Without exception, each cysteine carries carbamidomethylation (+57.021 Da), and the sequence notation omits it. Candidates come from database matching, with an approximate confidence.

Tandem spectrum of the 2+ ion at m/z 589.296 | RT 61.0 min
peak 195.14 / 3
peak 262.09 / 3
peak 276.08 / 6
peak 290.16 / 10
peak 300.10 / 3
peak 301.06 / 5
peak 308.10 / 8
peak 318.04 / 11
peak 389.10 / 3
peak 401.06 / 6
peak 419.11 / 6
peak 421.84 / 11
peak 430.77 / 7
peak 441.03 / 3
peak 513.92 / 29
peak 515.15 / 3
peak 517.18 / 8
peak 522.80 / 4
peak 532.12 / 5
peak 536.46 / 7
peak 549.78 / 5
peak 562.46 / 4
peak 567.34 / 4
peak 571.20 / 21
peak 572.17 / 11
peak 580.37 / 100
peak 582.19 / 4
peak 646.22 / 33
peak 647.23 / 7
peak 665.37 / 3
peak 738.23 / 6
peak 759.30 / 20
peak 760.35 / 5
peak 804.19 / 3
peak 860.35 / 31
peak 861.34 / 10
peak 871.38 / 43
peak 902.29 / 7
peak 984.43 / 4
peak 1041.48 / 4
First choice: DW[Oxidation]TIEQITR [75%]
Interpreted peaks:
  276.08 y2
  389.10 y3
  517.18 y4
  646.22 y5
  759.30 y6
  860.35 y7
  430.77 y7^2
  318.04 b2
  419.11 b3
  532.12 b4
  902.29 b7
  421.84 y7-H2O^2
  300.10 b2-H2O
  401.06 b3-H2O
  290.16 a2
  580.37 p-H2O^2
  647.23 y5 isotope
  760.35 y6 isotope
  861.34 y7 isotope

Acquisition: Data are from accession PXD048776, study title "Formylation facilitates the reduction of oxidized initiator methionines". The biological source of the sample is Escherichia coli. Conditions of this sample: method: C18 nanoLC, Orbitrap Fusion Lumos, positive mode, DDA CID. enzyme=trypsin. Precursor fragmentation: CID. Fragment masses are of low resolution, good to about 0.5 m/z.